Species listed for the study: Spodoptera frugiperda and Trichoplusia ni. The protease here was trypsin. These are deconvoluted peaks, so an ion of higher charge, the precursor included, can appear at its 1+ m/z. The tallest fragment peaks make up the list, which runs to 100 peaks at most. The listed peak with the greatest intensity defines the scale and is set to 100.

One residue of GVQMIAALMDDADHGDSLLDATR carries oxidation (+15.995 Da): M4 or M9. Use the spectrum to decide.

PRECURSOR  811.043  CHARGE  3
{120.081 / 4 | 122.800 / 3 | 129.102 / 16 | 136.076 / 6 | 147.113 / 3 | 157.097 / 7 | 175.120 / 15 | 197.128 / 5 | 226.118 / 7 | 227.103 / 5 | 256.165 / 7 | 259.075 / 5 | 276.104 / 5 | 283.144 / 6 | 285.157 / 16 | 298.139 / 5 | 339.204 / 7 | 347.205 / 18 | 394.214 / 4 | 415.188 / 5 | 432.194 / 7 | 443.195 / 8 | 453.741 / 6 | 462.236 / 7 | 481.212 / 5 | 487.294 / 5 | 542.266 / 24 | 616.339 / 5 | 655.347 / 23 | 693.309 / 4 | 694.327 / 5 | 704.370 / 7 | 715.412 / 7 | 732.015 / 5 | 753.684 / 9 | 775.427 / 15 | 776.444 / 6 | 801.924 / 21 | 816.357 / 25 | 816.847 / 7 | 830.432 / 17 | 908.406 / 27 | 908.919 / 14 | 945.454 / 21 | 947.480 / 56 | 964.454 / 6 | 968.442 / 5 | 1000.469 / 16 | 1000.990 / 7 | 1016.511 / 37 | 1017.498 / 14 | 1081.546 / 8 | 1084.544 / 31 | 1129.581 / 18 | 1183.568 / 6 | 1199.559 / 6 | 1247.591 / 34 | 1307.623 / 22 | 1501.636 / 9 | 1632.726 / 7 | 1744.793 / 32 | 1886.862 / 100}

The site is M4, and the peptide is written GVQM[Oxidation]IAALMDDADHGDSLLDATR. What is seen for y17^2 at 908.406, y16 at 1744.793 and y18 at 1886.862 fits M4 and does not fit M9.

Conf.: 0.99
Peak annotations: [(129.102, "a2"), (157.097, "b2"), (175.120, "y1"), (256.165, "internal IAA"), (276.104, "internal QM[Oxidation]"), (285.157, "b3"), (347.205, "y3"), (432.194, "b4"), (462.236, "y4"), (693.309, "y13^2"), (775.427, "y7"), (816.357, "y15^2"), (908.406, "y17^2"), (947.480, "y9"), (1000.469, "y19^2"), (1084.544, "y10"), (1199.559, "y11"), (1744.793, "y16"), (1886.862, "y18")]